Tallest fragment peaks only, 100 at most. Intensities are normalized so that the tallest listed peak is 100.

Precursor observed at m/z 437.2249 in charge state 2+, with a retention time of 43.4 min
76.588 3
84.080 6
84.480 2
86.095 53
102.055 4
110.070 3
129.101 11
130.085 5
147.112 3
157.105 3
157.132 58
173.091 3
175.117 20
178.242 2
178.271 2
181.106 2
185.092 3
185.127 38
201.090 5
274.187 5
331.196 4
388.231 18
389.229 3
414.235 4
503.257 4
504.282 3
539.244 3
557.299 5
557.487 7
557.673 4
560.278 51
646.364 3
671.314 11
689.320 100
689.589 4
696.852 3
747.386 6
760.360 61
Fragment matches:
y1+ +R	175.117
y2+ +V	274.187
y3+ +N	388.231
y4+ +D	503.257
y5+ +G	560.278
y6+ +E	689.320
y7+ +A	760.360
b2+ +LA	185.127
y6-H2O+	671.314
a2+	157.132
imm. L/I	86.095
imm. E	102.055
Match: LAEGDNVR [0.99]
Calculated mass: 872.4352 Da | Bond coverage: 7 of 7 | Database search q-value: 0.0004 | Measured neutral mass: 872.435 Da | Specificity: one end was not made by the enzyme | Order not fixed by the main ion series: none

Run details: Sample conditions: organism: Saccharomyces cerevisiae. Proteins were subjected to digestion with trypsin. Fragmentation was carried out by HCD.